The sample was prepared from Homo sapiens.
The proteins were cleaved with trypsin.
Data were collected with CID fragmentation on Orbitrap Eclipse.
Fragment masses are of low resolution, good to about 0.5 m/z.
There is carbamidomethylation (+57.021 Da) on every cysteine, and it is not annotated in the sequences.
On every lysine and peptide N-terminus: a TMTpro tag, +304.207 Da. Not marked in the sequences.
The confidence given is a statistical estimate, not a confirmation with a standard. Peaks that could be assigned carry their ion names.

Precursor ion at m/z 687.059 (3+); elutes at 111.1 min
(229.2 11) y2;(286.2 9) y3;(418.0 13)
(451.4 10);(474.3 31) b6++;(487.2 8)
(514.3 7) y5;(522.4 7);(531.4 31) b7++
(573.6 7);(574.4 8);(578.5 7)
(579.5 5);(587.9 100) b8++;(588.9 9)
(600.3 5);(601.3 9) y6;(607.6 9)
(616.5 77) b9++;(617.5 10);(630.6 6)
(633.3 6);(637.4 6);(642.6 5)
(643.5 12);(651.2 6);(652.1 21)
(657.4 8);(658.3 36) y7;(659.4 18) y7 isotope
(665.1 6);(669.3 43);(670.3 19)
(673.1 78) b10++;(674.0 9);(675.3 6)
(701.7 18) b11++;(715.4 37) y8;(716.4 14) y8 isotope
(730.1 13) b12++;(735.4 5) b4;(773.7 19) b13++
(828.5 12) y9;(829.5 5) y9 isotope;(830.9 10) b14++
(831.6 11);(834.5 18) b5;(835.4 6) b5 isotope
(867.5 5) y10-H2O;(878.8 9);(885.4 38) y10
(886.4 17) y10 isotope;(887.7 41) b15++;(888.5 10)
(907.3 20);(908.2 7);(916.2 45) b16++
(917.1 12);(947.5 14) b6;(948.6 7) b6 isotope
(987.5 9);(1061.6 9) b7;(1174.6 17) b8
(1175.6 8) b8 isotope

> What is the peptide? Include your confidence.
TITDVINIGIGGSDLGPL
Assignment confidence: 99%

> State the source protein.
Glucose-6-phosphate isomerase (GPI, P06744), residues 148 to 165.

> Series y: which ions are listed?
y2, y3, y5, y6, y7, y8, y9 and y10.